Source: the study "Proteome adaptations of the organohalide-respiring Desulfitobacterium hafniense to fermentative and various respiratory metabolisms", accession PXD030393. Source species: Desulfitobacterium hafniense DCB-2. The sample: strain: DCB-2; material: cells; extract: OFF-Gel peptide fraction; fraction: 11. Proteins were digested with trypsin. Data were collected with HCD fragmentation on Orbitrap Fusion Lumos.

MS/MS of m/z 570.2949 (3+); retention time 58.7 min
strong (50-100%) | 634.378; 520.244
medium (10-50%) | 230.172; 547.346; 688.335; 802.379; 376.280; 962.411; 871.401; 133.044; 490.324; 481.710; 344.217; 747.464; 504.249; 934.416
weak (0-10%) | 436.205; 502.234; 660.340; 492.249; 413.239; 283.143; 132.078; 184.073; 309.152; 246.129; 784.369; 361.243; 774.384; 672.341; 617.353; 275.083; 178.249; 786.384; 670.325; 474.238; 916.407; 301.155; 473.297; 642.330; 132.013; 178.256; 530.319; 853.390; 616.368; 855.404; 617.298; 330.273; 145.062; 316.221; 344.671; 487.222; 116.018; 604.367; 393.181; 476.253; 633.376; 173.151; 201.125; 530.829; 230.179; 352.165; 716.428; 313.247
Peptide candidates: {"[TMT6plex]-NC[Carbamidomethyl]P[Oxidation]ANC[Carbamidomethyl]ISGNK[TMT6plex]": "90%"}
Modified residues: a TMT 6/10/11-plex tag on the N-terminus, carbamidomethylation on C2, oxidation on P3, carbamidomethylation on C6 and a TMT 6/10/11-plex tag on K11
Calculated monoisotopic mass: 1707.8438 Da
Precursor mass error: +11.1 ppm
Intensity explained: 66%
Backbone bonds with an ion: 10 of 10
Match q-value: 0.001
Source protein: NADH dehydrogenase (Quinone) (Dhaf_1397, B8FNS8)
Taxon: Desulfitobacterium hafniense
Order taken from the database: none
Peaks accounted for: imm. C(cam) 133.044; internal-SG 145.062; internal-IS 201.125; tag ion 230.172; internal-NC[Carbamidomethyl] 275.083; a1 316.221; b1 344.217; y1 376.280; y2-NH3 473.297; a2 476.253; b2-NH3 487.222; y2 490.324; b2 504.249; y3-NH3 530.319; y3 547.346; y4-H2O 616.368; b3 617.298; y4-NH3 617.353; y4 634.378; a4 660.340; b4-H2O 670.325; b4 688.335; y5 747.464; a5 774.384; b5-H2O 784.369; b5 802.379; a6 934.416; b6 962.411